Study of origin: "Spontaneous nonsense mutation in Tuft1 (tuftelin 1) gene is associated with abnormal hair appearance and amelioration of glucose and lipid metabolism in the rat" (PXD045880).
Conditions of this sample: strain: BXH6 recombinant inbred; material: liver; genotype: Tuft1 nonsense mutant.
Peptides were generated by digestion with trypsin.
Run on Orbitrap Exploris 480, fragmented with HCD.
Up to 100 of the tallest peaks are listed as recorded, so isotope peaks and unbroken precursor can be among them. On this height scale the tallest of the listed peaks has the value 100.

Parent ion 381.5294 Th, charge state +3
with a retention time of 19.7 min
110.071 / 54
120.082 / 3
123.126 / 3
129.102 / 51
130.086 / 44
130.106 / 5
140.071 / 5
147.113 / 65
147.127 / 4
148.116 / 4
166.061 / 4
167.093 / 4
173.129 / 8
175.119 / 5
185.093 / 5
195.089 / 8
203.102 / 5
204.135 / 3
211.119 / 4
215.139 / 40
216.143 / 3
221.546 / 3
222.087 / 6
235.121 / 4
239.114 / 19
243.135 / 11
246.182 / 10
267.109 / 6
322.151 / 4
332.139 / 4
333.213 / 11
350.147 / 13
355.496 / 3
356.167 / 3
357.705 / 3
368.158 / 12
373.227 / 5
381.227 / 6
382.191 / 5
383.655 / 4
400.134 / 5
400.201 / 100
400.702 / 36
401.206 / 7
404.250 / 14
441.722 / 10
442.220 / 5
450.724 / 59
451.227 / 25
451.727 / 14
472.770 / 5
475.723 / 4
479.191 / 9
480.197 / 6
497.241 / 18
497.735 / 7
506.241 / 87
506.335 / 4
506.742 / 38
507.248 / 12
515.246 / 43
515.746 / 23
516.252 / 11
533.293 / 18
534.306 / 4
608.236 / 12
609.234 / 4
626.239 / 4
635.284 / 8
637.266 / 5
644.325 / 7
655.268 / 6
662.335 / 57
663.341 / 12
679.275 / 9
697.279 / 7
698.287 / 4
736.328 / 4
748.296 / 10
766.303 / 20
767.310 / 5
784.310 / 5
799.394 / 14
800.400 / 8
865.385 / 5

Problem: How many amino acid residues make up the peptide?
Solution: It contains 10 residues.

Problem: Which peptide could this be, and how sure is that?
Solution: LETHEEASVK (99%)

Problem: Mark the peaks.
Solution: [(147.113, "y1"), (246.182, "y2"), (333.213, "y3"), (404.250, "y4"), (533.293, "y5"), (662.335, "y6"), (799.394, "y7"), (400.201, "y7(2+)"), (450.724, "y8(2+)"), (515.246, "y9(2+)"), (243.135, "b2"), (129.102, "y1-18"), (130.086, "y1-17"), (644.325, "y6-18"), (441.722, "y8-18(2+)"), (506.241, "y9-18(2+)"), (215.139, "a2"), (211.119, "internal TH-28"), (239.114, "internal TH"), (267.109, "internal HE"), (350.147, "internal ETH-18"), (368.158, "internal ETH"), (110.071, "imm. H"), (130.106, "y1-18 13C"), (148.116, "y1 13C"), (216.143, "a2 13C"), (400.702, "y7(2+) 13C"), (401.206, "y7(2+) 13C2"), (442.220, "y8-18(2+) 13C"), (451.227, "y8(2+) 13C"), (451.727, "y8(2+) 13C2"), (506.742, "y9-18(2+) 13C"), (507.248, "y9-18(2+) 13C2"), (515.746, "y9(2+) 13C"), (516.252, "y9(2+) 13C2"), (663.341, "y6 13C"), (800.400, "y7 13C")]

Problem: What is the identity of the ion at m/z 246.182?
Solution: mz=246.182; ion=y2; description=the last 2 residues (VK), charge 1+